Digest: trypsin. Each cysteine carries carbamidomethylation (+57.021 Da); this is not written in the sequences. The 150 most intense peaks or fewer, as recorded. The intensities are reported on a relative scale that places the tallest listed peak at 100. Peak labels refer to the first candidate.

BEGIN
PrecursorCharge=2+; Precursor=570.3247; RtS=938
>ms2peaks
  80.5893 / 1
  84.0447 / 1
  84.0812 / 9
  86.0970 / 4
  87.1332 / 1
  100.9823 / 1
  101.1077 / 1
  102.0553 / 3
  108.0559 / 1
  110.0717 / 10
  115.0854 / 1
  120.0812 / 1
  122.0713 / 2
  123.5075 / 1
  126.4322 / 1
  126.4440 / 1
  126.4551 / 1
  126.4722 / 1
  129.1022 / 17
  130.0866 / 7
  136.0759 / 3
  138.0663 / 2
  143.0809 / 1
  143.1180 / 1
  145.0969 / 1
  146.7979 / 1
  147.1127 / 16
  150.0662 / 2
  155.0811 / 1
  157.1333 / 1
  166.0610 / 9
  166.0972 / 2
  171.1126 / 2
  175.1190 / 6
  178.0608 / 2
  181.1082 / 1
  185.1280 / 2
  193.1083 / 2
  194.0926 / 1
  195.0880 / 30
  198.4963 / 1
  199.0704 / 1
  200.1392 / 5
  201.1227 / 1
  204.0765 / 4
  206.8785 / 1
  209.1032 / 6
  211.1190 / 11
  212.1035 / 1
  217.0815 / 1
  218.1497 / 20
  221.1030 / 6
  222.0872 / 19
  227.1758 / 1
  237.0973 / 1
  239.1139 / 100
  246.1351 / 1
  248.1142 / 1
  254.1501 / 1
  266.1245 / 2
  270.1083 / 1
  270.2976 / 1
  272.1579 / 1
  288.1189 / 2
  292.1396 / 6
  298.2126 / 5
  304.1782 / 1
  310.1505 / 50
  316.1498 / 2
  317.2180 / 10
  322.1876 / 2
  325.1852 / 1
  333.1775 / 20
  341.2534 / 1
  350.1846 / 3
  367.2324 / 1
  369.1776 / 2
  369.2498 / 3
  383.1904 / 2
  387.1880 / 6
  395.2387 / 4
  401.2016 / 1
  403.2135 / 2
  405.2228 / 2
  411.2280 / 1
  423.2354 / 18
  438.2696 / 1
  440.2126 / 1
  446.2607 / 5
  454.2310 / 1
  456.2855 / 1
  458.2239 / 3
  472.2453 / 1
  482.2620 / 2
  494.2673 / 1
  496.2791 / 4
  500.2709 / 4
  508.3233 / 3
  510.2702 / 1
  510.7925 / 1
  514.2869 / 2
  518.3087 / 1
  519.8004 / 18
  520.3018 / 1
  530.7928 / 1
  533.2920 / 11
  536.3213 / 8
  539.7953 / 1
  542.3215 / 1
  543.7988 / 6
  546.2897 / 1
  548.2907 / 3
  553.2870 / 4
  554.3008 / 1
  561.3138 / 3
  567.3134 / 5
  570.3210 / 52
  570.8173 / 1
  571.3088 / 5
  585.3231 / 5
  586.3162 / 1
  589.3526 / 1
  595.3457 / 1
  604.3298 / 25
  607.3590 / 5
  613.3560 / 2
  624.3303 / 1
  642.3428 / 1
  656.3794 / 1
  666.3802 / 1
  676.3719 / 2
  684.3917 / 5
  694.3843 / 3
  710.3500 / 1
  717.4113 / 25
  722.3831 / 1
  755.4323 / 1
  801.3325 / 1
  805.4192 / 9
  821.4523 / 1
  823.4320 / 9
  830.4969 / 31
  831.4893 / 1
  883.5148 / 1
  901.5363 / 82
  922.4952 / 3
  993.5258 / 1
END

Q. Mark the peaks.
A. 147.1127 y1, 218.1497 y2, 317.2180 y3, 446.2607 y4, 533.2920 y5, 604.3298 y6, 717.4113 y7, 830.4969 y8, 901.5363 y9, 519.8004 y10^2+, 239.1139 b2, 310.1505 b3, 423.2354 b4, 536.3213 b5, 607.3590 b6, 304.1782 b6^2+, 694.3843 b7, 823.4320 b8, 922.4952 b9, 129.1022 y1-18, 130.0866 y1-17, 200.1392 y2-18, 201.1227 y2-17, 586.3162 y6-18, 510.7925 y10-18^2+, 221.1030 b2-18, 292.1396 b3-18, 405.2228 b4-18, 518.3087 b5-18, 676.3719 b7-18, 805.4192 b8-18, 403.2135 b8-18^2+, 211.1190 a2, 395.2387 a4, 508.3233 a5, 561.3138 precursor-18^2+, 570.3210 precursor^2+, 143.1180 int VA-28, 157.1333 int AL-28, 171.1126 int VA, 181.1082 int HA-28, 185.1280 int AL, 199.0704 int SE-18, 209.1032 int HA, 217.0815 int SE, 227.1758 int LI, 254.1501 int IAS-18, 270.1083 int ASE-18, 272.1579 int IAS, 288.1189 int ASE, 298.2126 int ALI, 316.1498 int SEV, 322.1876 int HAL, 369.2498 int ALIA, 387.1880 int ASEV, 401.2016 int IASE, 84.0447 immonium E-18, 84.0812 immonium K-17, 86.0970 immonium L/I, 101.1077 immonium K, 102.0553 immonium E, 110.0717 immonium H, 520.3018 y10^2+ M+1, 570.8173 precursor^2+ M+1

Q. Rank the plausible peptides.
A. THALIASEVAK (confident)

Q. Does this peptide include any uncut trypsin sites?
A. Zero missed sites.